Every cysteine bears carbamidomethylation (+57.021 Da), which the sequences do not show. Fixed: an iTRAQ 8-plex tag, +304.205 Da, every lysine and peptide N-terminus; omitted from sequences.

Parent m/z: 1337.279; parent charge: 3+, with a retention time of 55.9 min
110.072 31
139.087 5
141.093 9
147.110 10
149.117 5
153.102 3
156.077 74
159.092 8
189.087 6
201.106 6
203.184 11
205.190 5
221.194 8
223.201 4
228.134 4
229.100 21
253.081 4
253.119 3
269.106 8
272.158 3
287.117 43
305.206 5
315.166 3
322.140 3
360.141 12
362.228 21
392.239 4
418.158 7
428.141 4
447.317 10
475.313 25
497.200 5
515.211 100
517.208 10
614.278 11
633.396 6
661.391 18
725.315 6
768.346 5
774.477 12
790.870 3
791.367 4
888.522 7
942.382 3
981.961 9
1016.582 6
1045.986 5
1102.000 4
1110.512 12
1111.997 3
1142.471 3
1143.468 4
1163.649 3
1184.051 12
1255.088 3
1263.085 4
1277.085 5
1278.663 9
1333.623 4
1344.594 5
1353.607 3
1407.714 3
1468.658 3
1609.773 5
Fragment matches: y1 +H (156.077) | y2 +M (287.117) | y3 +M (418.158) | y4 +P (515.211) | y5 +V (614.278) | y12 (1344.594) | b1 +G (362.228) | b2 +L (475.313) | b3 +W (661.391) | b4 +L (774.477) | b5 +N (888.522) | b6 +Q (1016.582) | b7 +F (1163.649) | b8 +D (1278.663) | b9 +E (1407.714) | b11 +SD (1609.773) | b14(2+) +THD (981.961) | b15(2+) +Q (1045.986) | b16(2+) +E (1110.512) | b17(2+) +F (1184.051) | b18(2+) +W (1277.085) | b19(2+) +I (1333.623) | y2-H2O (269.106) | y4-H2O (497.200) | y6-NH3 (725.315) | b16-NH3(2+) (1102.000) | b22-NH3(2+) (1468.658) | a2 (447.317) | a3 (633.396) | int PM-CO (201.106) | int LN (228.134) | int PM (229.100) | int ISA (272.158) | int SVQ (315.166) | int PMM (360.141) | imm H (110.072) | imm W (159.092)
Candidate peptides:
1) GLWLNQFDESDTHDQEFWISAEESVQVPMMH (prob. 0.99)
Modified residues: only the fixed ones
Theoretical neutral mass: 4008.8242 Da
Cleavages seen: 21 of 30
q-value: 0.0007
Specificity: one end was not made by the enzyme
Residues the ladder does not order: S10-D11, T12-D14, S20-Q26

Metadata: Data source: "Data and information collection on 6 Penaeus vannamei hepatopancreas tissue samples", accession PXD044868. Sample source (organism): Penaeus vannamei. Recorded for this sample: material: hepatopancreas; treatment: white spot syndrome virus infection; time: 12 h post infection. The sample was digested using trypsin. Acquisition was done on Q Exactive HF.